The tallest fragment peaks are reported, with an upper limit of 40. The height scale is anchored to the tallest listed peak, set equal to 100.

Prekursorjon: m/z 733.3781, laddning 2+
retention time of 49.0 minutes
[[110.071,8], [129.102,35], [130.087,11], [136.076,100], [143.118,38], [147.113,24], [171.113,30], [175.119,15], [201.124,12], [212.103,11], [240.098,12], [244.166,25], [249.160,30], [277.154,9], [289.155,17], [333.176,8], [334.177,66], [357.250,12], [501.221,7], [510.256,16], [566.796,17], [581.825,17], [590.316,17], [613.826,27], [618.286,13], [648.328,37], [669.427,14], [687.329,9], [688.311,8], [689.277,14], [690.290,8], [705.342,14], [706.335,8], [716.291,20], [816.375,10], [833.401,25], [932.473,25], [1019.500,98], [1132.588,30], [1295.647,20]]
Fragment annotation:
- 136.076: Imm-Y
- 1019.500: y9
- 334.177: b3
- 143.118: a2
- 648.328: y11^2
- 129.102: y1-H2O
- 249.160: internal YI-CO
- 1132.588: y10
- 171.113: b2
- 932.473: y8
- 833.401: y7
- 147.113: y1
- 1295.647: y11
- 566.796: y10^2
- 590.316: y5
- 510.256: y9^2
- 705.342: y6
- 201.124: internal IS
- 130.087: y1-NH3
- 816.375: y7-NH3
- 687.329: y6-H2O
- 277.154: internal YI
- 688.311: y6-NH3
- 333.176: y3
Best candidate: AVYISVQDKEGEK (confidence 99%)
Mods: none
Theoretical neutral mass: 1464.7460 Da
Mass error: -3.0 ppm
Explained intensity: 75%
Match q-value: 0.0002
Protein's organism: Homo sapiens
Observed mass: 1464.742 Da

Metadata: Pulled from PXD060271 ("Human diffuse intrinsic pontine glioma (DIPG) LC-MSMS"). Sampled organism(s): Homo sapiens. Experimental condition: material: cells; extract: anti-Flag immunoprecipitation. The sample was digested using trypsin. Mass spectrometer Q Exactive HF, fragmentation HCD.